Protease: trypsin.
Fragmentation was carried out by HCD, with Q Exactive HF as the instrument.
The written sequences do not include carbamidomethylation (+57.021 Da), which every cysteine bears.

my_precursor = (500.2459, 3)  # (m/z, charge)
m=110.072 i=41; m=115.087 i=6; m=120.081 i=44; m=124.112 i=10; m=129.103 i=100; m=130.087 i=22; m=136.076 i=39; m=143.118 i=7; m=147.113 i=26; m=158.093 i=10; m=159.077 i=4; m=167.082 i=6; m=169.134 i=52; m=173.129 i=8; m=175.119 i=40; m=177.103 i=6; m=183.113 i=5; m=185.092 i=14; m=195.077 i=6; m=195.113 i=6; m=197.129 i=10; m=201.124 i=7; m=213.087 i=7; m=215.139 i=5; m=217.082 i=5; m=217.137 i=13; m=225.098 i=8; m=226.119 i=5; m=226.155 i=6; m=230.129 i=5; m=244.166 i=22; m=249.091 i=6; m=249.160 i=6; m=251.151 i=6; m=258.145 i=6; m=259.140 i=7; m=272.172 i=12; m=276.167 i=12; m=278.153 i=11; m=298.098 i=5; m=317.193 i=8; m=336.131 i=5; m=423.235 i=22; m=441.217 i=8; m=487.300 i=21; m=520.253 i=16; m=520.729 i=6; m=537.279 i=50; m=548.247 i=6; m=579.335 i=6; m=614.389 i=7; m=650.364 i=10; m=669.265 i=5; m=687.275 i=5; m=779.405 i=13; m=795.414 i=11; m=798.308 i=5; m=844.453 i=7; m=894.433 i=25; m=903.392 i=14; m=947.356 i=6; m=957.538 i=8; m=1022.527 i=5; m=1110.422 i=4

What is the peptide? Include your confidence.
M[Oxidation]ESLKDEINFTR
Conf.: 0.99

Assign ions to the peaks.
[(537.279, "y4"), (120.081, "Imm-F"), (175.119, "y1"), (894.433, "y7"), (423.235, "y3"), (520.253, "y4-17"), (779.405, "y6"), (276.167, "y2"), (650.364, "y5"), (158.093, "y1-17"), (259.140, "y2-17"), (213.087, "b2-64"), (249.091, "a2"), (1022.527, "y8")]

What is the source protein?
Keratin, type II cytoskeletal 4 (Krt4, P07744), residues 271 to 282.

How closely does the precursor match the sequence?
theoretical_mz=500.2451; error=+1.7 ppm.

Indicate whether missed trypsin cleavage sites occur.
The count is 1, after K5.